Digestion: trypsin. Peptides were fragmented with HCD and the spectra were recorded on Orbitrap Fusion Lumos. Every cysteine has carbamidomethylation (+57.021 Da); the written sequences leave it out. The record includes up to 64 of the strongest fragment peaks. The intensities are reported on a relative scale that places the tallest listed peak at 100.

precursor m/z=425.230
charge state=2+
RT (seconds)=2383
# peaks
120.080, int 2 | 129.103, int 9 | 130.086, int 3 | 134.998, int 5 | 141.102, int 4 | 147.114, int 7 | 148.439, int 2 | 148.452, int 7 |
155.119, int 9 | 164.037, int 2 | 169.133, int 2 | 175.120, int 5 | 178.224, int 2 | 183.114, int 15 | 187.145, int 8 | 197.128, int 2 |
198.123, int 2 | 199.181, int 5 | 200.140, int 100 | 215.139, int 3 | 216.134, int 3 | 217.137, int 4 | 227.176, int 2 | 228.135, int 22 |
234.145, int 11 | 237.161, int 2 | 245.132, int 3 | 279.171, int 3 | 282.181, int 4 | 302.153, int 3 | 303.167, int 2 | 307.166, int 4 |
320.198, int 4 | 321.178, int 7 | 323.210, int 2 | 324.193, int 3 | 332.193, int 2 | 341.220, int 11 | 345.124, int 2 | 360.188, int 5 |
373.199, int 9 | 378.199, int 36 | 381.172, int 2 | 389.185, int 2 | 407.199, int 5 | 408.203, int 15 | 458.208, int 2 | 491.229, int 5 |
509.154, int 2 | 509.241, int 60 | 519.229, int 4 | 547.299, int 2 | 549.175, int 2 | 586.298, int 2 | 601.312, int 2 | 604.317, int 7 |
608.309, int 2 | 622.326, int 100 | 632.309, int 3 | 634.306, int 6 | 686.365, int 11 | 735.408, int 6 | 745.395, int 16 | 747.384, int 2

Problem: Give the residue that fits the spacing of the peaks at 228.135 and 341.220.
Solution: Between the peaks lies a gap of 113.085, matching leucine or isoleucine (L/I), for which the residue mass is 113.084.

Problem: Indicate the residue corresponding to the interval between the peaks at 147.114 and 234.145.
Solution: Gap of 87.031 observed, consistent with residue mass 87.032 for serine (S).

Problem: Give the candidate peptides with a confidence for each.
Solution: NLLMGSSK
Assignment confidence: confident, 99%

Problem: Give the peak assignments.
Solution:
y1-H2O 129.10
y1-NH3 130.09
y1 147.11
int. LL-CO 199.18
a2 200.14
y2-H2O 216.13
int. LM-CO 217.14
int. LL 227.18
b2 228.14
y2 234.15
int. LM 245.13
int. LMG 302.15
y3-H2O 303.17
y3 321.18
b3-H2O 323.21
b3-NH3 324.19
b3 341.22
y4-H2O 360.19
y4 378.20
int. LMGS 389.19
y5-H2O 491.23
y5 509.24
y6-H2O 604.32
y6 622.33
y7 735.41

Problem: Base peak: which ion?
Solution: That peak, m/z 200.140, is a2: the first 2 residues (NL), charge 1+, minus CO.

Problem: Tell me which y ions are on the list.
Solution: y1, y2, y3, y4, y5, y6 and y7.